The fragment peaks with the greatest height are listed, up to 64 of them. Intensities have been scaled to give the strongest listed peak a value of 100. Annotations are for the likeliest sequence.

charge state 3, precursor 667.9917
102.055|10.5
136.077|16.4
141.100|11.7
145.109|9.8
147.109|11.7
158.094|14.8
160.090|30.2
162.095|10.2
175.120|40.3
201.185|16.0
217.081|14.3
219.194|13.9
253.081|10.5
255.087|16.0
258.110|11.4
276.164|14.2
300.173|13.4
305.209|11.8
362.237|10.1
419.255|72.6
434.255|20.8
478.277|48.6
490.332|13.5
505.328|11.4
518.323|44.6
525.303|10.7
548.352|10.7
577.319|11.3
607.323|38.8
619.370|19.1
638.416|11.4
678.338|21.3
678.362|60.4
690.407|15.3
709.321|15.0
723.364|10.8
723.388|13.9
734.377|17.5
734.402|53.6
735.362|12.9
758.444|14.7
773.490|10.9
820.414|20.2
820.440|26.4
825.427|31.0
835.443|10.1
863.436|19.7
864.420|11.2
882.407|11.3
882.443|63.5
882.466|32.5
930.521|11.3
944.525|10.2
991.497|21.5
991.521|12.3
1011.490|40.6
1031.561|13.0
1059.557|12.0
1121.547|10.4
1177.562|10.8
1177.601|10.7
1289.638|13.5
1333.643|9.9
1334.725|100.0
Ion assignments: 175.120 (y1 +R) | 478.277 (y4 +GFV) | 607.323 (y5 +E) | 678.362 (y6 +A) | 825.427 (y7 +F) | 882.443 (y8 +G) | 1011.490 (y9 +E) | 419.255 (b1 +[iTRAQ8plex]-N) | 518.323 (b2 +V) | 619.370 (b3 +T) | 734.402 (b4 +D) | 863.436 (b5 +E) | 991.497 (b6 +Q) | 1177.562 (b8 +EG) | 158.094 (y1-NH3) | 1121.547 (y10-H2O) | 490.332 (a2) | 835.443 (a5) | 217.081 (int. TD) | 258.110 (int. EQ) | 102.055 (imm E)
Possible peptides: {"[iTRAQ8plex]-NVTDEQEGFAEGFVR": "90%"}
Formula: C80[13C]7H132N23[15N]O30
Precursor mass error: -10.7 ppm
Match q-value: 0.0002
Protein match: Transcription factor Jun (Jun, P05627)
Taxon: Mus musculus
Residues the ladder does not order: G12-V14

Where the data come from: Origin (species): Mus musculus. Sample conditions: material: cultured fibroblast cells; time: 24 h treatment; medium: DMEM with 10% fetal bovine serum; mixed in run: normal NIH-3T3 and Ras-transformed NIH-3T3 cells treated with vehicle (DMSO), geldanamycin, PU-H71 or pochoxime A. The proteins were cleaved with trypsin. The instrument used was TripleTOF 5600.